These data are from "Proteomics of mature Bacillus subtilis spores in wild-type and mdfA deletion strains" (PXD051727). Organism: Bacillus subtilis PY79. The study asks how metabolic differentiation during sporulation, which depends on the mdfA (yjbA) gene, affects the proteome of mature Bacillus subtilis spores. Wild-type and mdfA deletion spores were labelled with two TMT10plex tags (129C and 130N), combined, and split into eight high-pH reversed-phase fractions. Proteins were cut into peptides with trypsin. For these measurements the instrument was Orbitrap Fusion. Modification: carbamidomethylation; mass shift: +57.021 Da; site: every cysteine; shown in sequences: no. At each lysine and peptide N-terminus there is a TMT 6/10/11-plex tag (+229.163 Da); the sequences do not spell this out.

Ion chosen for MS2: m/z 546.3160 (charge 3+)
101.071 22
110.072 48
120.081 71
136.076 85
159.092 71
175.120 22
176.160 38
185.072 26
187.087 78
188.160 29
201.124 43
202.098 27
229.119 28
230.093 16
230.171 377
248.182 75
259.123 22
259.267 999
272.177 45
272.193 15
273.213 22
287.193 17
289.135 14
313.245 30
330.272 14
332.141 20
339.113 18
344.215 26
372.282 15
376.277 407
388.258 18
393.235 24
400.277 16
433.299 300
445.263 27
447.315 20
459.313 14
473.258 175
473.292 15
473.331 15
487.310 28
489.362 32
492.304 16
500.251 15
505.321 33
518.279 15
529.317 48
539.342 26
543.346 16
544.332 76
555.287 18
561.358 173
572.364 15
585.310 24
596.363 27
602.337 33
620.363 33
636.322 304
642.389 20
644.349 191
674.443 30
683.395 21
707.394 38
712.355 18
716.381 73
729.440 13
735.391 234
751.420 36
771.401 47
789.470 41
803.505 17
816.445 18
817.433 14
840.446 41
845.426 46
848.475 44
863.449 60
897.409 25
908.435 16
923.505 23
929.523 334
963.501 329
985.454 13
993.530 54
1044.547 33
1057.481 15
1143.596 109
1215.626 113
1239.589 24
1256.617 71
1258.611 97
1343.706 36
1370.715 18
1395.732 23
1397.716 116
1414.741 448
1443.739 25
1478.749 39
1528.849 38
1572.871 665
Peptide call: NEYVLDIQGK
Probability: 99%
Mods: only the fixed ones | Calculated monoisotopic mass: 1635.9238 Da | Bonds covered: 9 of 9 | Taxon: Bacillus subtilis | Measured neutral mass: 1635.926 Da
Peak assignments: 376.277 is y1, 433.299 is y2, 561.358 is y3, 674.443 is y4, 789.470 is y5, 344.215 is b1, 473.258 is b2, 636.322 is b3, 735.391 is b4, 848.475 is b5, 963.501 is b6, 543.346 is y3-H2O, 544.332 is y3-NH3, 445.263 is a2, 707.394 is a4, 101.071 is imm(Q), 136.076 is imm(Y), 230.171 is intact tag